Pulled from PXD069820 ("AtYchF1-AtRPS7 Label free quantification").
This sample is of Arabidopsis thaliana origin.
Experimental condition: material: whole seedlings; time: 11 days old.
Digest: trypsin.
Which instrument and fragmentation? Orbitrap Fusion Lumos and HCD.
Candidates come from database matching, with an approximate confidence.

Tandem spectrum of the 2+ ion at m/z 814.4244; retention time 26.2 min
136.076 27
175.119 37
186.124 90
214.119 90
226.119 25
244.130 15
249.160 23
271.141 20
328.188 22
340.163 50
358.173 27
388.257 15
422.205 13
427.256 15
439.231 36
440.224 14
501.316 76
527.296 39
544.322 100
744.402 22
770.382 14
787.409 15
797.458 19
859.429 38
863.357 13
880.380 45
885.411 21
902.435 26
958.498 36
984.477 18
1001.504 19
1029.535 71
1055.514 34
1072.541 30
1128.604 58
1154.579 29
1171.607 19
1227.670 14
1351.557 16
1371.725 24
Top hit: NVGSVVAVDQDPK[Carbamyl]TR, fair
Observed mass: 1626.834 Da
Ions assigned:
  175.119 y1
  186.124 a2
  214.119 b2
  226.119 VGS-H2O internal
  244.130 VGS internal
  271.141 b3
  340.163 b4-H2O
  358.173 b4
  439.231 b5-H2O
  527.296 y4-NH3
  544.322 y4
  770.382 y6-NH3
  787.409 y6
  885.411 y7-NH3
  902.435 y7
  984.477 y8-NH3
  1001.504 y8
  1055.514 y9-NH3
  1072.541 y9
  1154.579 y10-NH3
  1171.607 y10